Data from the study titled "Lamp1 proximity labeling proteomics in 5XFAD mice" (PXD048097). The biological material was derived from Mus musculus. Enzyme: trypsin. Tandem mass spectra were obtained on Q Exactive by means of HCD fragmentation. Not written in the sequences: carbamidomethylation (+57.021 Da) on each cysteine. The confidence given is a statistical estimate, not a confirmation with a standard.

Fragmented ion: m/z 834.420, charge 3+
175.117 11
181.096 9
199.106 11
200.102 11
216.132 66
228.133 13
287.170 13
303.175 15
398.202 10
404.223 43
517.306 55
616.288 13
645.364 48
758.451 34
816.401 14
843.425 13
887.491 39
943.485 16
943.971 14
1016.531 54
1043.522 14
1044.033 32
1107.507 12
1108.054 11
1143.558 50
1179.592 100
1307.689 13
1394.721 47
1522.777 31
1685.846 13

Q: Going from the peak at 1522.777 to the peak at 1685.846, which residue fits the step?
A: Difference 163.069, in line with tyrosine (Y) (residue mass 163.063).

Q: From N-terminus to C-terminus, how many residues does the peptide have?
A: 22 residues.

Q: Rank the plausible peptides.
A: SKAEAESLYQSKYEELQITAGR [99%]

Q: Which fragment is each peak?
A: 1179.592 [y10]; 216.132 [b2]; 517.306 [y5]; 1016.531 [y9]; 1143.558 [y20^2]; 645.364 [y6]; 1394.721 [y12]; 404.223 [y4]; 887.491 [y8]; 758.451 [y7]; 1044.033 [y18^2 iso1]; 1522.777 [y13]; 943.485 [y16^2]; 303.175 [y3]; 816.401 [b8]; 1043.522 [y18^2]; 287.170 [b3]; 1307.689 [y11]; 616.288 [b6]; 1685.846 [y14]; 843.425 [y14^2]; 199.106 [b2-NH3]; 1108.054 [y19^2]; 175.117 [y1]; 398.202 [b4-H2O]

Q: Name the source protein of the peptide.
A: Keratin, type II cytoskeletal 1 (KRT1, P04264, Homo sapiens), residues 365 to 386.